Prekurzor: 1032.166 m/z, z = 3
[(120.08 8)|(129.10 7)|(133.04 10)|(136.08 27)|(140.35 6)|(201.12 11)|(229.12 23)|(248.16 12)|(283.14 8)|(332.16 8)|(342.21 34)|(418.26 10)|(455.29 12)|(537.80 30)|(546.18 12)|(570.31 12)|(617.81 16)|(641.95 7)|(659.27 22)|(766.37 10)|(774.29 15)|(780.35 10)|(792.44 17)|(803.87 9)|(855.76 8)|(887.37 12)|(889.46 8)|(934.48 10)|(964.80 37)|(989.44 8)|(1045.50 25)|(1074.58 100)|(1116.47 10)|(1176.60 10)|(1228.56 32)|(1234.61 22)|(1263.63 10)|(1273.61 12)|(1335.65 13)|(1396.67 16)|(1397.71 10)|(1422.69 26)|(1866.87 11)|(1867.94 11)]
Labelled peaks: 248.16 [y2] | 418.26 [y4] | 792.44 [y8] | 1074.58 [y11] | 537.80 [y11++] | 1234.61 [y12] | 617.81 [y12++] | 1335.65 [y13] | 1422.69 [y14] | 229.12 [b2] | 342.21 [b3] | 455.29 [b4] | 570.31 [b5] | 1228.56 [b10] | 1396.67 [b12] | 129.10 [y1-H2O] | 201.12 [a2] | 283.14 [internal PGQ] | 332.16 [internal PAY] | 546.18 [internal PC(cam)C(cam)Q] | 659.27 [internal PC(cam)C(cam)QL] | 133.04 [imm(C(cam))] | 136.08 [imm(Y)]
Sequence: DLILDPC(cam)C(cam)QLPAYLSTC(cam)PGQSSSLAVTK
Probability: 90%
Molecular formula: C132H216N34O45S3
Theoretical neutral mass: 3093.4821 Da
Bond coverage: 13 of 27
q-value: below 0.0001
Protein: Structure-specific endonuclease subunit EME1 (EME1, Q96AY2)
Location: 160-187
Observed mass: 3093.476 Da
Order not fixed by the main ion series: D1-L2, P6-L10, P11-A12, Y13-L14, P18-Q20, S21-L24, A25-V26, T27-K28

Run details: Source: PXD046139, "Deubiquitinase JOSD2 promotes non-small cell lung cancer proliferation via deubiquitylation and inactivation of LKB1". The sample was prepared from Homo sapiens. Sample details: material: cell lysate affinity pull-down. Digest: trypsin. How were the spectra acquired? On Q Exactive Plus, using HCD.